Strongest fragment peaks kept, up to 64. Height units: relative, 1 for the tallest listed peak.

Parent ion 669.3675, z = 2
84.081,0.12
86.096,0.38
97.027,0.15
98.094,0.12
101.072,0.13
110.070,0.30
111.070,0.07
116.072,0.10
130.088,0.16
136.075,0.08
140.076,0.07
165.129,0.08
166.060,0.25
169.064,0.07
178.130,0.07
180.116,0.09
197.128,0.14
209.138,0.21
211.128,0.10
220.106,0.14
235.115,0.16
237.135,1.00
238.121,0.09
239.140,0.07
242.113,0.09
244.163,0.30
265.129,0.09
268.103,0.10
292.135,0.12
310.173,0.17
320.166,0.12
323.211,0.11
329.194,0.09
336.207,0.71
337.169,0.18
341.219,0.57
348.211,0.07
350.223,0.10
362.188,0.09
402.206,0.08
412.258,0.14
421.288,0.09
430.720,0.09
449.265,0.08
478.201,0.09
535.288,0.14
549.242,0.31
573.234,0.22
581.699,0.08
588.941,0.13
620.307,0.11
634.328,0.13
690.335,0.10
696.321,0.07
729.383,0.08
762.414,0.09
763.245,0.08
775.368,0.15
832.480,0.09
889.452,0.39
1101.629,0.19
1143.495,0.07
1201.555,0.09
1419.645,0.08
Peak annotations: y2 244.16 | y3 341.22 | y4 412.26 | y8 889.45 | y10 1101.63 | b2 237.14 | b3 336.21 | y1-NH3 130.09 | y3-H2O 323.21 | y7-NH3 775.37 | a2 209.14 | HVI internal 350.22 | PNEH internal 478.20 | PNEHA internal 549.24 | imm. K-NH3 84.08 | imm. L/I 86.10 | imm. H 110.07 | imm. H 13C 111.07
What it could be: {"VHVIPNEHAPPK": 0.99}
Mods: none
Chemical formula: C61H96N18O16
Intensity explained: 52%
Bonds covered: 6 of 11
Protein match: Uncharacterized protein LOC102654309 (LOC102654309, A0A7M7KYA4)
Taxon: Apis mellifera

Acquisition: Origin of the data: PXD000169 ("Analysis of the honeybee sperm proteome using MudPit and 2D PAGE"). Material from Apis mellifera was analysed. Recorded for this sample: material: sperm; time: adult male, 2-3 weeks after emergence; method: MudPIT, strong cation exchange then C18, Agilent QTOF. Digestion enzyme: trypsin.